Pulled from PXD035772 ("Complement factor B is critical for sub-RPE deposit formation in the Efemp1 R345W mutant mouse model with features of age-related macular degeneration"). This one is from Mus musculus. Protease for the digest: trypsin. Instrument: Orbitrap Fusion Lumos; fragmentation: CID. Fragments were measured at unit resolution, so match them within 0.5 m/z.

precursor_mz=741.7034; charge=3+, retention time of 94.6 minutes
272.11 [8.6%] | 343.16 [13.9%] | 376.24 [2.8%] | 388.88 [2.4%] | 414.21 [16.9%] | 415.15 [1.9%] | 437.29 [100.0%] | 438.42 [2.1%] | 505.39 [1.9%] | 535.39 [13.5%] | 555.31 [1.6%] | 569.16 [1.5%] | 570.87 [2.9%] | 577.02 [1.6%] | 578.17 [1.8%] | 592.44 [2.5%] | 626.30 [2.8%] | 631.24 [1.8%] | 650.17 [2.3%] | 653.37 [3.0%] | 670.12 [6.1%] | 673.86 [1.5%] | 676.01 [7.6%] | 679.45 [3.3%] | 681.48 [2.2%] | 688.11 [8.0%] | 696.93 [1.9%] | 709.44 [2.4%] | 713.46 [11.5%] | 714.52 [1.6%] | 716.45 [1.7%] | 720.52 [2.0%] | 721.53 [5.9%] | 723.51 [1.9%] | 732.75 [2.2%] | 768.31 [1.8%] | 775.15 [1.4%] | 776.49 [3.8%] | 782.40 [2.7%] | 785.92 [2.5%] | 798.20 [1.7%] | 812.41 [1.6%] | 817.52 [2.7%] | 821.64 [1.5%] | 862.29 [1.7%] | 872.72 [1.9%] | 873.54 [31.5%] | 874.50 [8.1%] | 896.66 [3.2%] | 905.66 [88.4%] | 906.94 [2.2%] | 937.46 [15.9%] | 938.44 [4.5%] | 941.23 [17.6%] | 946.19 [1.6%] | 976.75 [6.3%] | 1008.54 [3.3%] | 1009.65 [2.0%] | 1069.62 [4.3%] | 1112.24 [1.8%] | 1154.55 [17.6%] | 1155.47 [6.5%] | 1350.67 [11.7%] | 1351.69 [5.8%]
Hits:
1. [Acetyl]-SAAAAPAAEGEDAPVPPSSEK[TMT6plex] 0.99
PTMs: acetylation on the N-terminus and a TMT 6/10/11-plex tag on K21 | Formula: C92[13C]4H152N23[15N]O36 | Monoisotopic mass: 2222.0906 Da | Mass error: -1.0 ppm | Bonds covered: 13 of 20 | Order not shown by the fragments: S1-A3, P6-A8, G10-D12, S19-E20
What each peak is:
272.11 b3
343.16 b4
376.24 y1
388.88 y5++
414.21 b5
415.15 b5 iso1
437.29 y6++
535.39 y8++
570.87 y9++
592.44 y3
626.30 b14++
653.37 b8
676.01 b15++
679.45 y4
721.53 y12++
776.49 y5
782.40 b9
785.92 y13++
873.54 y6
874.50 y6 iso1
896.66 y16-H2O++
905.66 y16++
941.23 y17++
976.75 y18++
1069.62 y8
1154.55 b13
1155.47 b13 iso1
1350.67 b15
1351.69 b15 iso1